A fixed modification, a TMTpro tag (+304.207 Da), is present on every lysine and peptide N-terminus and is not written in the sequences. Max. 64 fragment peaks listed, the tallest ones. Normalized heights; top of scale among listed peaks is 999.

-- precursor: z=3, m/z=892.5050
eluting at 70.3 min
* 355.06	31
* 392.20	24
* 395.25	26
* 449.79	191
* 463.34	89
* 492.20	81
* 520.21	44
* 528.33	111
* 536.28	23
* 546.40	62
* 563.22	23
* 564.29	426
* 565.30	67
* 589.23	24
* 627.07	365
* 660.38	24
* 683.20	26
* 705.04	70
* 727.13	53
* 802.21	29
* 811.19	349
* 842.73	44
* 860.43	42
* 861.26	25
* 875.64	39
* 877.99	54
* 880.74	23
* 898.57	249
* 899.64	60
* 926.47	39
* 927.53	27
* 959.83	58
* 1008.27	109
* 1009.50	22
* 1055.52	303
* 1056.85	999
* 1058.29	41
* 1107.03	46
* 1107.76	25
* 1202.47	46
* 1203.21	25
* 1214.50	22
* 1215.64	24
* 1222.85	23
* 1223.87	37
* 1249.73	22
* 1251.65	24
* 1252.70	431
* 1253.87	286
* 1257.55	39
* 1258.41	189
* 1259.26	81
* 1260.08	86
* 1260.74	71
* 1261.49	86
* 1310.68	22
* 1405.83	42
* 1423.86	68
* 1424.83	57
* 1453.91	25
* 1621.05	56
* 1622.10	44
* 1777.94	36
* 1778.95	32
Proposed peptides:
1. SATPPPAEPASLPQEPPKPR (99%)
Chemical formula: C108[13C]14H197N27[15N]4O35 | Calculated mass: 2674.4939 Da | Bonds covered: 10 of 19 | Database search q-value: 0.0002 | Residues the ladder does not order: P5-A7, P9-A10, P13-E15, P16-R20
Interpreted peaks: b1 at 392.20, y5^2 at 449.79, b2 at 463.34, b8^2 at 528.33, a3 at 536.28, b3-H2O at 546.40, b3 at 564.29, b3 iso1 at 565.30, y8^2 at 627.07, y10^2 at 727.13, y12^2 at 811.19, y13^2 at 875.64, y5 at 898.57, y5 iso1 at 899.64, b7 at 926.47, b7 iso1 at 927.53, y16^2 at 1008.27, b8 at 1055.52, y17^2 at 1056.85, y18^2 at 1107.03, y8 at 1252.70, y8 iso1 at 1253.87, b11 at 1310.68, b12-H2O at 1405.83, b12 at 1423.86, b12 iso1 at 1424.83, y12 at 1621.05, y12 iso1 at 1622.10, b15 at 1777.94, b15 iso1 at 1778.95

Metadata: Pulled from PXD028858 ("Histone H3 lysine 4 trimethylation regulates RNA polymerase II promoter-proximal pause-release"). The sample under study is from Mus musculus. The study asks how acute loss of H3K4me3, induced by auxin-triggered degradation of the SET1/COMPASS subunit DPY30 in mouse embryonic stem cells, affects RNA polymerase II transcription. In this dataset the RNA polymerase II interactome is compared between DMSO-treated (0 h) and auxin-treated (8 h) DPY30-mAID cells, using RNA polymerase II and IgG immunoprecipitations quantified together by TMTpro multiplexing. Recorded for this sample: strain: E14 embryonic stem cells, DPY30-mAID; material: cells; extract: immunoprecipitate; mixed conditions: vehicle (DMSO) 0 h and auxin 8 h; anti-RNA polymerase II and IgG control pull-downs. Proteins were cut into peptides with trypsin. Fragmentation was carried out by CID, with Orbitrap Fusion Lumos as the instrument. Fragment tolerance: 0.5 m/z.